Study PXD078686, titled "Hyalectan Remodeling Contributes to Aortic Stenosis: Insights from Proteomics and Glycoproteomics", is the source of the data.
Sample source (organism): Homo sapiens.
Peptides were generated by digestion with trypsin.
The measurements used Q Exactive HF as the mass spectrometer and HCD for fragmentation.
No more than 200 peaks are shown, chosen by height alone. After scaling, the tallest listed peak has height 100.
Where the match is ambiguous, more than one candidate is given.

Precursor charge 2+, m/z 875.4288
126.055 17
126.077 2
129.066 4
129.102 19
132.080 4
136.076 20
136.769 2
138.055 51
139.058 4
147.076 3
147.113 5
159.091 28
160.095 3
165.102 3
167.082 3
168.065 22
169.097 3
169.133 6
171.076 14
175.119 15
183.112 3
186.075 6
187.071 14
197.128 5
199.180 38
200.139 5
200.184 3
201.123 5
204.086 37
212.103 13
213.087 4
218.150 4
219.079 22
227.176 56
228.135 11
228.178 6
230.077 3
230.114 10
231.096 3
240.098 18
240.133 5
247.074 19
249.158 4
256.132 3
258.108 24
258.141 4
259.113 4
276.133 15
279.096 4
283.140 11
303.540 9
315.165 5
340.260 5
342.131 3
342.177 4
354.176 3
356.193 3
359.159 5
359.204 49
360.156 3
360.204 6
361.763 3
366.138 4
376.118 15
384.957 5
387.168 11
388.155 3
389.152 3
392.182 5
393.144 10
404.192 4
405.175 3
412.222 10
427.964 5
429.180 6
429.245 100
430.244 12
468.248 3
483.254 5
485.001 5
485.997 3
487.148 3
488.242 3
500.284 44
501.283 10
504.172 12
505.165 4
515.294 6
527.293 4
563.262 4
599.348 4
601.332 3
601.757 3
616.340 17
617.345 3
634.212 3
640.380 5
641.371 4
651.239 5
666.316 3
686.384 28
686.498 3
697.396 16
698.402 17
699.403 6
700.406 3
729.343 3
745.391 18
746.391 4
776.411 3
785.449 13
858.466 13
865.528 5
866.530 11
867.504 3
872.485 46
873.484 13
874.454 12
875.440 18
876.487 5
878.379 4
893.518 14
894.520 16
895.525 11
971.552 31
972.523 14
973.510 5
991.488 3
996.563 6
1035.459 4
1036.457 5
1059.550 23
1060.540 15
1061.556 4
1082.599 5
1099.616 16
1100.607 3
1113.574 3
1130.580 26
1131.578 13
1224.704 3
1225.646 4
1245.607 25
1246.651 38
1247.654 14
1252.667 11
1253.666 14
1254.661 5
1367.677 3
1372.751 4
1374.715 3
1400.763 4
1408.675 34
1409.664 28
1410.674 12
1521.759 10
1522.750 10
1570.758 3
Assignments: 147.11: y1 +K, 218.15: y2 +A, 429.25: y4 +PN, 500.28: y5 +A, 599.35: y6 +V, 686.38: y7 +S, 785.45: y8 +V, 872.49: y9 +S, 971.55: y10 +V, 1099.62: y11 +Q, 1374.72: y13 +QF, 247.07: b2 +N(+0.98)M, 376.12: b3 +E, 504.17: b4 +Q, 651.24: b5 +F, 878.38: b7 +QV, 129.10: y1-H2O, 200.14: y2-H2O, 201.12: y2-NH3, 315.17: y3-NH3, 412.22: y4-NH3, 483.25: y5-NH3, 1082.60: y11-NH3, 487.15: b4-NH3, 634.21: b5-NH3, 219.08: a2, 283.14: internal APN, 354.18: internal APNA, 387.17: internal EQF-H2O, 389.15: internal MEQ, 404.19: internal QFQ, 405.18: internal EQF, 501.28: y5 M+1, 873.48: y9 M+1
First choice: N(+0.98)MEQFQVSVSVAPNAK (prob. 0.99)
Elemental formula: C75H120N20O26S; Calculated monoisotopic mass: 1748.8403 Da; Mass error: +1.5 ppm; Cleavages seen: 13 of 15; Protein's organism: Homo sapiens; Residues the ladder does not order: N1-M2, P13-N14